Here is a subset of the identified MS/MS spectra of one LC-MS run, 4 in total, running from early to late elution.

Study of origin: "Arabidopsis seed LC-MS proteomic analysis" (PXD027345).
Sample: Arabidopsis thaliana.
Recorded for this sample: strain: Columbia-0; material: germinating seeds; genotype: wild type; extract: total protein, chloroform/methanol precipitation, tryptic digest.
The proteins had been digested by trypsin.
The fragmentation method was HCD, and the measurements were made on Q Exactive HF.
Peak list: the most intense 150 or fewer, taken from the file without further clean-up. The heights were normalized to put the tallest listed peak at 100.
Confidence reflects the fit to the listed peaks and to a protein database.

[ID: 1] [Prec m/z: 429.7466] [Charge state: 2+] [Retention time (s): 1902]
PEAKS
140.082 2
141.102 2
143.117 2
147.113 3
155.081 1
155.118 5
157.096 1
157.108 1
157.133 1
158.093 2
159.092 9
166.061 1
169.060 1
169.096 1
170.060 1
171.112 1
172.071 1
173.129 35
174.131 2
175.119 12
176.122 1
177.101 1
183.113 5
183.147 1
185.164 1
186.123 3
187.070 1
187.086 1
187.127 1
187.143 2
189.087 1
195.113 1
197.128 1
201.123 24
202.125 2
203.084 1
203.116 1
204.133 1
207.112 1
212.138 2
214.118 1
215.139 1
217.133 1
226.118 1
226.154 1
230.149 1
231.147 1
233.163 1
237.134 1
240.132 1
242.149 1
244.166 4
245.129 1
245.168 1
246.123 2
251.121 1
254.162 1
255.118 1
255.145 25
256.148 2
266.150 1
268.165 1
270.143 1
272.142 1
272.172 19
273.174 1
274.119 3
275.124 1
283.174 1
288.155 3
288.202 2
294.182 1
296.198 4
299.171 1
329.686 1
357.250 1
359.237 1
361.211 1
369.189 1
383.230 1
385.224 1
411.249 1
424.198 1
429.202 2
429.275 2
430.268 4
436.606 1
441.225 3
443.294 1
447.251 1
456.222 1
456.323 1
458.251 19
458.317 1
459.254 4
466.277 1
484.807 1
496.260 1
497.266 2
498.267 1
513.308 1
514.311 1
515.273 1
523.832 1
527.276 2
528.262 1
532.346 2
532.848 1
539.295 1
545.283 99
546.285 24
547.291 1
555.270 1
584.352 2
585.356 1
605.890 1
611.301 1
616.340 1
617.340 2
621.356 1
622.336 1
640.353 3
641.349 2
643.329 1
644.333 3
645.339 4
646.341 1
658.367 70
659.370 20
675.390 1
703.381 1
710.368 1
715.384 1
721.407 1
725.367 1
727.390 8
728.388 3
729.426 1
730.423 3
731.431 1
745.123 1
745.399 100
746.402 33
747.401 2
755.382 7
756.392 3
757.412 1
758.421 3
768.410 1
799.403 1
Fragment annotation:
| m/z | ion |
|---|---|
| 175.119 | y1 +R |
| 272.172 | y2 +P |
| 458.251 | y3 +W |
| 545.283 | y4 +S |
| 658.367 | y5 +I |
| 329.686 | y5^2+ |
| 745.399 | y6 +S |
| 201.123 | b2 +LS |
| 157.108 | y1-18 |
| 158.093 | y1-17 |
| 254.162 | y2-18 |
| 255.145 | y2-17 |
| 441.225 | y3-17 |
| 527.276 | y4-18 |
| 640.353 | y5-18 |
| 727.390 | y6-18 |
| 183.113 | b2-18 |
| 296.198 | b3-18 |
| 383.230 | b4-18 |
| 173.129 | a2 |
| 246.123 | internal SW-28 |
| 270.143 | internal SIS-18 |
| 274.119 | internal SW |
| 288.155 | internal SIS |
| 159.092 | immonium W |
| 174.131 | a2 M+1 |
| 176.122 | y1 M+1 |
| 202.125 | b2 M+1 |
| 256.148 | y2-17 M+1 |
| 273.174 | y2 M+1 |
| 275.124 | internal SW M+1 |
| 459.254 | y3 M+1 |
| 546.285 | y4 M+1 |
| 547.291 | y4 M+2 |
| 659.370 | y5 M+1 |
| 728.388 | y6-18 M+1 |
| 746.402 | y6 M+1 |
| 747.401 | y6 M+2 |
Interpretation: LSISWPR
Chance of being right: 0.99

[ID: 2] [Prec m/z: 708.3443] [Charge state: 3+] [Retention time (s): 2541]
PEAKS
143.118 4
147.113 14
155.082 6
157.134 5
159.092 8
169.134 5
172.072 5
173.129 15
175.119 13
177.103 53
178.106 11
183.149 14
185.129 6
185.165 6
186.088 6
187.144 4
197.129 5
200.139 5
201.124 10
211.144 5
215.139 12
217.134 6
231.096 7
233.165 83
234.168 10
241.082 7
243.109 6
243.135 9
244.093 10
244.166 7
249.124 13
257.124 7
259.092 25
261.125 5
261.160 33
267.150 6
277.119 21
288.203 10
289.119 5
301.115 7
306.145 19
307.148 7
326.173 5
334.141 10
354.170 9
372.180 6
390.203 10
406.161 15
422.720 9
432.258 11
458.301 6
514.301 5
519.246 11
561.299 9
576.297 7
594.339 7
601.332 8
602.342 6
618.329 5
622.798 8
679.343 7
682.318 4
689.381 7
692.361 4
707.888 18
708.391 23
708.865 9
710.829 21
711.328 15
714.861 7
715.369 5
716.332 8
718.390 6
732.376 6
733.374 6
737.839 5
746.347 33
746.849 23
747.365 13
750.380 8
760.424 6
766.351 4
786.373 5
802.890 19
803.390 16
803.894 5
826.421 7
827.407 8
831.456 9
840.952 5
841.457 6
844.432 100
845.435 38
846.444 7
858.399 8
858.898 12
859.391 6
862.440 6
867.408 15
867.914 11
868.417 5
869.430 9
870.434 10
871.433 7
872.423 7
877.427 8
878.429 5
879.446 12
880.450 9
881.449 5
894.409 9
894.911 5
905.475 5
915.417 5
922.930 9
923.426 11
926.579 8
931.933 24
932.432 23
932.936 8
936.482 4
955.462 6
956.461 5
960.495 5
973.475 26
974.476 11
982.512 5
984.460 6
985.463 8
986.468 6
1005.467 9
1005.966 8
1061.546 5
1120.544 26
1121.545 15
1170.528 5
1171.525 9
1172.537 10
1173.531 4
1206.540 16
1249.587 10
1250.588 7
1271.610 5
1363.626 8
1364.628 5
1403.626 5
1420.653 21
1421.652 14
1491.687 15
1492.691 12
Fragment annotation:
| m/z | ion |
|---|---|
| 147.113 | y1 +K |
| 432.258 | y3 +RE |
| 561.299 | y4 +E |
| 844.432 | y6 +PW |
| 422.720 | y6^2+ |
| 973.475 | y7 +E |
| 1120.544 | y8 +F |
| 1249.587 | y9 +E |
| 1363.626 | y10 +N |
| 682.318 | y10^2+ |
| 1420.653 | y11 +G |
| 710.829 | y11^2+ |
| 1491.687 | y12 +A |
| 746.347 | y12^2+ |
| 802.890 | y13^2+ +I |
| 867.408 | y14^2+ +E |
| 931.933 | y15^2+ +E |
| 1005.467 | y16^2+ +F |
| 261.160 | b2 +LF |
| 390.203 | b3 +E |
| 519.246 | b4 +E |
| 826.421 | y6-18 |
| 827.407 | y6-17 |
| 955.462 | y7-18 |
| 1403.626 | y11-17 |
| 737.839 | y12-17^2+ |
| 858.399 | y14-18^2+ |
| 858.898 | y14-17^2+ |
| 922.930 | y15-18^2+ |
| 923.426 | y15-17^2+ |
| 985.463 | b9-18 |
| 233.165 | a2 |
| 157.134 | internal IA-28 |
| 172.072 | internal GN |
| 185.129 | internal IA |
| 215.139 | internal EI-28 |
| 231.096 | internal EE-28 |
| 241.082 | internal EE-18 |
| 243.109 | internal AGN |
| 243.135 | internal EI |
| 244.093 | internal NE |
| 249.124 | internal FE-28 |
| 259.092 | internal EE |
| 277.119 | internal FE |
| 301.115 | internal GNE |
| 372.180 | internal EEI |
| 406.161 | internal FEE |
| 159.092 | immonium W |
| 234.168 | a2 M+1 |
| 711.328 | y11^2+ M+1 |
| 746.849 | y12^2+ M+1 |
| 803.390 | y13^2+ M+1 |
| 803.894 | y13^2+ M+2 |
| 845.435 | y6 M+1 |
| 846.444 | y6 M+2 |
| 859.391 | y14-17^2+ M+1 |
| 867.914 | y14^2+ M+1 |
| 868.417 | y14^2+ M+2 |
| 932.432 | y15^2+ M+1 |
| 932.936 | y15^2+ M+2 |
| 956.461 | y7-18 M+1 |
| 974.476 | y7 M+1 |
| 986.468 | b9-18 M+1 |
| 1005.966 | y16^2+ M+1 |
| 1121.545 | y8 M+1 |
| 1250.588 | y9 M+1 |
| 1364.628 | y10 M+1 |
| 1421.652 | y11 M+1 |
| 1492.691 | y12 M+1 |
Interpretation: LFEEIAGNEFEPWEREK
Chance of being right: 0.99
Probable second peptide in the scan: ISKDTHGYVGADLAALC[+57.0215]TEAALQC[+57.0215]IR [z=4] - y1 175.119, b2 201.124, y2 288.203, y4 576.297, y5 689.381, y7 831.456, y8 960.495, y9 1061.546

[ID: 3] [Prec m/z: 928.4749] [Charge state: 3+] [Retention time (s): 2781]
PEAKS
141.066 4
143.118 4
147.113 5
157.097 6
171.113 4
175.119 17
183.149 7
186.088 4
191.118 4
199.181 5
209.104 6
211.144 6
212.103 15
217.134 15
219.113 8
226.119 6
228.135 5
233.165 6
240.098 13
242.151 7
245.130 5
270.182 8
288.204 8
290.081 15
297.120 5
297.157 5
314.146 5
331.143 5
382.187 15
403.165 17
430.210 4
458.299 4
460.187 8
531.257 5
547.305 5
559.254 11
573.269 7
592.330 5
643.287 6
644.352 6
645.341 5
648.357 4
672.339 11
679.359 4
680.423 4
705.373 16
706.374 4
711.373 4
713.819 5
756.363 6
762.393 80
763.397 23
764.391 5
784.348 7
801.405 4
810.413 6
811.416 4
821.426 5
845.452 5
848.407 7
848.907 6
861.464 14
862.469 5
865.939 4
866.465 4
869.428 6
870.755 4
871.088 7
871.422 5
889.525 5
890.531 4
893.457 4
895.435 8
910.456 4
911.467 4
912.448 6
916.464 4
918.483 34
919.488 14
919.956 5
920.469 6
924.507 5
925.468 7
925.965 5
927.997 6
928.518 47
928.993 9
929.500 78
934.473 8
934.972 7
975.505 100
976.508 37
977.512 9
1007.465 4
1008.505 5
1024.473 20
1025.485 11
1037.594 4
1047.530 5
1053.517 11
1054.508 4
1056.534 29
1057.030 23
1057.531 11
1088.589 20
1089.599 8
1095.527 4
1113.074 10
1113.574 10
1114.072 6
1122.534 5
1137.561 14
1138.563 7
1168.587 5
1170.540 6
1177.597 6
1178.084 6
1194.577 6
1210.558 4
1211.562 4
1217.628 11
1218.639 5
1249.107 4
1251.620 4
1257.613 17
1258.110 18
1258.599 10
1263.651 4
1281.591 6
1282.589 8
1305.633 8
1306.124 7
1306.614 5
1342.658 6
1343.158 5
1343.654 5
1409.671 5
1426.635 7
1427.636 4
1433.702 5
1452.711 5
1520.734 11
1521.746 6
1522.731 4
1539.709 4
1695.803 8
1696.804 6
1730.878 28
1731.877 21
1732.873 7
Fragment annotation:
| m/z | ion |
|---|---|
| 175.119 | y1 +R |
| 288.204 | y2 +I |
| 547.305 | y4 +C[+57.0215]V |
| 648.357 | y5 +T |
| 705.373 | y6 +G |
| 762.393 | y7 +G |
| 861.464 | y8 +V |
| 918.483 | y9 +G |
| 975.505 | y10 +G |
| 1088.589 | y11 +I |
| 1217.628 | y12 +E |
| 1433.702 | y14 +SE |
| 1520.734 | y15 +S |
| 1730.878 | y17 +PI |
| 865.939 | y17^2+ |
| 934.473 | y18^2+ +H |
| 1056.534 | y20^2+ +PF |
| 1113.074 | y21^2+ +L |
| 1177.597 | y22^2+ +E |
| 1257.613 | y23^2+ +C[+57.0215] |
| 1342.658 | y25^2+ +GI |
| 157.097 | b2 +VG |
| 270.182 | b3 +I |
| 430.210 | b4 +C[+57.0215] |
| 559.254 | b5 +E |
| 672.339 | b6 +L |
| 916.464 | b8 +PF |
| 1053.517 | b9 +H |
| 1263.651 | b11 +PI |
| 1695.803 | b15 |
| 848.407 | b15^2+ |
| 925.468 | y18-18^2+ |
| 1047.530 | y20-18^2+ |
| 1168.587 | y22-18^2+ |
| 1249.107 | y23-17^2+ |
| 1305.633 | y24-17^2+ |
| 531.257 | a5 |
| 143.118 | internal GI-28 |
| 171.113 | internal GI |
| 183.149 | internal LP-28 |
| 211.144 | internal LP |
| 217.134 | internal PF-28 |
| 228.135 | internal IGG |
| 245.130 | internal PF |
| 290.081 | internal C[+57.0215]E |
| 331.143 | internal GIC[+57.0215] |
| 382.187 | internal PFH |
| 403.165 | internal IC[+57.0215]E |
| 460.187 | internal GIC[+57.0215]E |
| 679.359 | internal PFHPIS |
| 706.374 | y6 M+1 |
| 763.397 | y7 M+1 |
| 848.907 | b15^2+ M+1 |
| 862.469 | y8 M+1 |
| 919.488 | y9 M+1 |
| 925.965 | y18-18^2+ M+1 |
| 934.972 | y18^2+ M+1 |
| 976.508 | y10 M+1 |
| 977.512 | y10 M+2 |
| 1057.030 | y20^2+ M+1 |
| 1057.531 | y20^2+ M+2 |
| 1089.599 | y11 M+1 |
| 1113.574 | y21^2+ M+1 |
| 1114.072 | y21^2+ M+2 |
| 1218.639 | y12 M+1 |
| 1258.110 | y23^2+ M+1 |
| 1306.124 | y24-17^2+ M+1 |
| 1343.158 | y25^2+ M+1 |
| 1343.654 | y25^2+ M+2 |
| 1521.746 | y15 M+1 |
| 1696.804 | b15 M+1 |
| 1731.877 | y17 M+1 |
| 1732.873 | y17 M+2 |
Interpretation: VGIC[+57.0215]ELPFHPISSEEIGGVGGTC[+57.0215]VIR
Chance of being right: 0.99

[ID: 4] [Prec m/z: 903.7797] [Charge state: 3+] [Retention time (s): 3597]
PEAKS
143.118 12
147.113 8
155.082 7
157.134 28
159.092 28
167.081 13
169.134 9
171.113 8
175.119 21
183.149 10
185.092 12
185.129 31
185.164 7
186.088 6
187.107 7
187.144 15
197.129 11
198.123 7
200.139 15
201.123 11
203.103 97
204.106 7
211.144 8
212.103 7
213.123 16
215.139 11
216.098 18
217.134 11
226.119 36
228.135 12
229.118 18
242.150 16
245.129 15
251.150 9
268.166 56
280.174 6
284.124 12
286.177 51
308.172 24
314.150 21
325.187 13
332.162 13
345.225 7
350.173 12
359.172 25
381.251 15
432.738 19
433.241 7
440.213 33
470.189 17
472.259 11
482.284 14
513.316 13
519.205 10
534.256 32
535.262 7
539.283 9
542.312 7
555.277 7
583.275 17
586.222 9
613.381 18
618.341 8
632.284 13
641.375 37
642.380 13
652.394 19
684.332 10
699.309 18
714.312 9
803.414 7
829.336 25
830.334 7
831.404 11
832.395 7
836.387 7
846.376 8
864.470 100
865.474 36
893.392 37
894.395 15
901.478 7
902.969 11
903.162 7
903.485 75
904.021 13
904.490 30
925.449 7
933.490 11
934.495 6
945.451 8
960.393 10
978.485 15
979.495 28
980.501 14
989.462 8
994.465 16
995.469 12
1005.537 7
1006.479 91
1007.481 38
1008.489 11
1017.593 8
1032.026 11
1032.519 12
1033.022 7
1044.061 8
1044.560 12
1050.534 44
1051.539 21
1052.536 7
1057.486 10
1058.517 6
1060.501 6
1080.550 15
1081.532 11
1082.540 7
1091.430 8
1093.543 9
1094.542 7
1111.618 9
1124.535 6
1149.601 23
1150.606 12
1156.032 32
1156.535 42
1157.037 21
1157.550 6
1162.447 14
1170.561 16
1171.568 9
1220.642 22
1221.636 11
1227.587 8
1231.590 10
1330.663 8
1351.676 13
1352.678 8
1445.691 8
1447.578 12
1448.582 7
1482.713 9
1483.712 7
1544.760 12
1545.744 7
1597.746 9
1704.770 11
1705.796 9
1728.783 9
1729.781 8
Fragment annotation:
| m/z | ion |
|---|---|
| 175.119 | y1 +R |
| 345.225 | y3 +AV |
| 482.284 | y4 +H |
| 652.394 | y6 +AV |
| 864.470 | y8 +PD |
| 432.738 | y8^2+ |
| 979.495 | y9 +D |
| 1050.534 | y10 +A |
| 1149.601 | y11 +V |
| 1220.642 | y12 +A |
| 1351.676 | y13 +M |
| 1482.713 | y14 +M |
| 1597.746 | y15 +D |
| 1728.783 | y16 +M |
| 1156.032 | y22^2+ |
| 185.129 | b2 +AI |
| 286.177 | b3 +T |
| 1227.587 | b12 |
| 268.166 | b3-18 |
| 381.251 | b4-18 |
| 157.134 | a2 |
| 242.150 | internal AVA |
| 284.124 | internal PGE |
| 308.172 | internal AVH |
| 470.189 | internal PGEGE |
| 583.275 | internal PGEGEI |
| 433.241 | y8^2+ M+1 |
| 865.474 | y8 M+1 |
| 980.501 | y9 M+1 |
| 1051.539 | y10 M+1 |
| 1052.536 | y10 M+2 |
| 1150.606 | y11 M+1 |
| 1156.535 | y22^2+ M+1 |
| 1157.037 | y22^2+ M+2 |
| 1221.636 | y12 M+1 |
| 1352.678 | y13 M+1 |
| 1483.712 | y14 M+1 |
| 1729.781 | y16 M+1 |
Interpretation: AITLPGEGEIMDMMAVADPDAVHAVR
Chance of being right: 0.99